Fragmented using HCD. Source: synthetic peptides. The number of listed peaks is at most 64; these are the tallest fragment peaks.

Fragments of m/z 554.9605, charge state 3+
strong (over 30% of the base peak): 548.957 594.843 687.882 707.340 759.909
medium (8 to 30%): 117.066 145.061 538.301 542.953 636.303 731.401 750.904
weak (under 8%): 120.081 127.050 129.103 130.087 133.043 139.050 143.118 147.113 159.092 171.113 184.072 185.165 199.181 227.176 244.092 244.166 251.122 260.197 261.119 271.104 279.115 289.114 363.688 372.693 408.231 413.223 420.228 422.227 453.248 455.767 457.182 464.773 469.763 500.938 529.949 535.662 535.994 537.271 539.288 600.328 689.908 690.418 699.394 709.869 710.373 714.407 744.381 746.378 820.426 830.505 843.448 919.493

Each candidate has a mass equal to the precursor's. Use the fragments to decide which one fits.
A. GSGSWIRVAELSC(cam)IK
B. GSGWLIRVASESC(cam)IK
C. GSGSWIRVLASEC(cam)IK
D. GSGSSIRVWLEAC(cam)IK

Selected: C, GSGSWIRVLASEC(cam)IK.

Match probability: 99%
Assigned peaks: a2 at 117.066, b2-H2O at 127.050, y1-H2O at 129.103, y1-NH3 at 130.087, C(cam) immonium at 133.043, b2 at 145.061, y1 at 147.113, W immonium at 159.092, b3-H2O at 184.072, y2 at 260.197, a4 at 261.119, b4-H2O at 271.104, b4 at 289.114, b7-H2O++ at 363.688, b7++ at 372.693, b8-H2O++ at 413.223, y3 at 420.228, b8++ at 422.227, b5-H2O at 457.182, b9-H2O++ at 469.763, y9++ at 538.301, precursor-H2O+++ at 548.957, y10++ at 594.843, y5 at 636.303, y11++ at 687.882, y6 at 707.340, y12++ at 731.401, b7 at 744.381, y13-H2O++ at 750.904, y13++ at 759.909, y7 at 820.426, b8 at 843.448, y8 at 919.493